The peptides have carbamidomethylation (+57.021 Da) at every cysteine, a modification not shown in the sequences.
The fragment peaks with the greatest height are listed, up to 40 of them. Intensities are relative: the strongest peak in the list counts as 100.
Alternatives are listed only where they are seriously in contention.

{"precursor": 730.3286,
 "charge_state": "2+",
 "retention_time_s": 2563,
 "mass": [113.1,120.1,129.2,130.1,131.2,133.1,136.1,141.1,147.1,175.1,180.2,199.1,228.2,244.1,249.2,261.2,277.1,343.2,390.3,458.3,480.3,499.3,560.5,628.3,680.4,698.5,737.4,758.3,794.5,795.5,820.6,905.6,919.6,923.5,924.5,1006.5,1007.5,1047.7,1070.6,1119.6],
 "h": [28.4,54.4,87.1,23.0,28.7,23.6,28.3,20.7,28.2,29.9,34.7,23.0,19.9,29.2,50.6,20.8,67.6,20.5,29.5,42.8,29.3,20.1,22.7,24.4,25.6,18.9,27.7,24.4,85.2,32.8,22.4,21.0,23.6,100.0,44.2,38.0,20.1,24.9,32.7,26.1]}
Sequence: FELM[Oxidation]EGGAETGFR, confident, 99%
Theoretical neutral mass: 1458.6449 Da | Share of listed intensity explained: 43% | Cleavages seen: 8 of 12 | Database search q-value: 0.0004 | Source protein: Gelsolin-like domain-containing protein (A0A913XRI9) | Taxon: Exaiptasia diaphana
Fragment assignments: 175.1: y1; 480.3: y4; 680.4: y6; 737.4: y7; 794.5: y8; 923.5: y9; 1070.6: y10; 277.1: b2; 390.3: b3; 905.6: y9-H2O; 249.2: a2; 795.5: y8 isotope; 924.5: y9 isotope

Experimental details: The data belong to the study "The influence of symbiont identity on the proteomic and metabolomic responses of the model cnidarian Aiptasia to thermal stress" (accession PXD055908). organism=Exaiptasia diaphana. Peptides were generated by digestion with trypsin. Recorded with HCD fragmentation (instrument: Orbitrap Fusion Lumos). Fragment m/z values are accurate only to about 0.5.